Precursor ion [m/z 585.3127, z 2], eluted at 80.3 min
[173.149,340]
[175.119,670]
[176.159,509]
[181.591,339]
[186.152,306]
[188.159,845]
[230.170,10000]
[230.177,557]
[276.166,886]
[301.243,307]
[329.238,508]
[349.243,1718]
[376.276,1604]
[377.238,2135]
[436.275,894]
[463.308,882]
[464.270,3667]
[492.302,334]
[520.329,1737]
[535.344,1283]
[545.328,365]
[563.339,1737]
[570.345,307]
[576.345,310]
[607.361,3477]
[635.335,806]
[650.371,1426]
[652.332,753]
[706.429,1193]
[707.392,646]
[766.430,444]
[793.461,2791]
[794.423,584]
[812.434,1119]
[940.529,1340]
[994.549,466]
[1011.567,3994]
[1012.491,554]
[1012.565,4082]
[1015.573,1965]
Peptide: (+229.16)-VYC(+57.02)LETR
Estimated probability: 0.90
Other candidates: n/a
Monoisotopic mass: 1168.6113 Da
Error: -0.4 ppm
Share of listed intensity explained: 23%
Bond coverage: 5 of 6
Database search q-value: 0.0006
Order taken from the database: L4-E5
Annotated peaks: 175.119 = y1; 230.170 = whole tag; 276.166 = y2; 301.243 = a1; 329.238 = b1; 492.302 = b2; 652.332 = b3
Another precursor seems to contribute: (+229.16)-FSVSGSK(+229.16), charge 2, m/z 585.35; its peaks: 376.276 = y1; 463.308 = y2; 464.270 = b2; 520.329 = y3; 563.339 = b3; 607.361 = y4; 650.371 = b4; 706.429 = y5; 707.392 = b5; 793.461 = y6; 794.423 = b6

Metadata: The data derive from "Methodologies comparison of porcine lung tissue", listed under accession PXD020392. Derived from Sus scrofa domesticus. For digestion, trypsin was used. Instrument: Orbitrap Fusion Lumos (fragmentation by HCD).